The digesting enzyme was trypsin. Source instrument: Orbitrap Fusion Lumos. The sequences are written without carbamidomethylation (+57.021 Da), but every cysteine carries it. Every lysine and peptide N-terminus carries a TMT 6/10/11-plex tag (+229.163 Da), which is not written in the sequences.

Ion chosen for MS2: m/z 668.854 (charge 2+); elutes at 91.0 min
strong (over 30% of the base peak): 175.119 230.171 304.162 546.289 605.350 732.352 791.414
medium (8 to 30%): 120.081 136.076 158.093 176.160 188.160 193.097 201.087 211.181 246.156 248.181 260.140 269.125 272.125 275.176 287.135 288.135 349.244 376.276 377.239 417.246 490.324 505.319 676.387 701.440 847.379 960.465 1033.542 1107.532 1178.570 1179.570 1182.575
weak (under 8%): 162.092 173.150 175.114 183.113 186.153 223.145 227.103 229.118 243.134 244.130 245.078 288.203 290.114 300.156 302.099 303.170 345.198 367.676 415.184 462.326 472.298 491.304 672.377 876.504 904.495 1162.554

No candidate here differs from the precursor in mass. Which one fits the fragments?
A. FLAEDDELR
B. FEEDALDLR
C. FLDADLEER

C
Count of matched b and y ions: 7 for A, 4 for B and 13 for C.

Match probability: 99%
Matched peaks: 175.119 y1, 304.162 y2, 546.289 y4, 732.352 y6, 847.379 y7, 960.465 y8, 377.239 b1, 490.324 b2, 605.350 b3, 676.387 b4, 791.414 b5, 904.495 b6, 1033.542 b7, 158.093 y1-NH3, 287.135 y2-NH3, 349.244 a1, 462.326 a2, 876.504 a6, 229.118 int(LD), 243.134 int(LE), 300.156 int(LDA), 302.099 int(DAD), 415.184 int(LDAD), 120.081 imm(F), 230.171 intact tag